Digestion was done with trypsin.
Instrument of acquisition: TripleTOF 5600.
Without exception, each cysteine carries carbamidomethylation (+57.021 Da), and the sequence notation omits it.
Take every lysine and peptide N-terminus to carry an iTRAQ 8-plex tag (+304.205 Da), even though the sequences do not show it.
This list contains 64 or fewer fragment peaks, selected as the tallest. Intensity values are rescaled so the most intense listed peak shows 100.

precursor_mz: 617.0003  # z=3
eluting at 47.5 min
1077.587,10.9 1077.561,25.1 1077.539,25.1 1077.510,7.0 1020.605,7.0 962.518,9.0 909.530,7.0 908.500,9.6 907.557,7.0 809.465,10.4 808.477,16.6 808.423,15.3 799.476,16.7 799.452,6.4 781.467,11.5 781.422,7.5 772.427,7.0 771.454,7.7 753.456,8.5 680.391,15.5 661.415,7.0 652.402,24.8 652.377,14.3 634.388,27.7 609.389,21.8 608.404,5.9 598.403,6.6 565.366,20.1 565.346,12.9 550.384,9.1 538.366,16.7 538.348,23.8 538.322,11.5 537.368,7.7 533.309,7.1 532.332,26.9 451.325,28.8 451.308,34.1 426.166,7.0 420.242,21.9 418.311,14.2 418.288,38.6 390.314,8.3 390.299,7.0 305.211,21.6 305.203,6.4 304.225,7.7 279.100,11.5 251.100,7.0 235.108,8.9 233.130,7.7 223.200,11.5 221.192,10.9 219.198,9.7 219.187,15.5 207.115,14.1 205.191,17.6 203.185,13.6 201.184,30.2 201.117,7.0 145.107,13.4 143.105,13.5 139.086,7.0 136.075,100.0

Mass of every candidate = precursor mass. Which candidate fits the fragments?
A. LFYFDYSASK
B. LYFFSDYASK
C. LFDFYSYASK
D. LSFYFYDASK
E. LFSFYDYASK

E; LFSFYDYASK.

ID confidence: firm
Peak assignments: immonium Y at 136.075, y3^2 at 305.203, tag ion at 305.211, a1 at 390.299, b1 at 418.288, int(FYD) at 426.166, y1 at 451.325, a2 at 537.368, y2 at 538.348, b2 at 565.366, y3 at 609.389, b3-18 at 634.388, b3 at 652.402, b4-18 at 781.467, b4 at 799.476, b5 at 962.518, b6 at 1077.561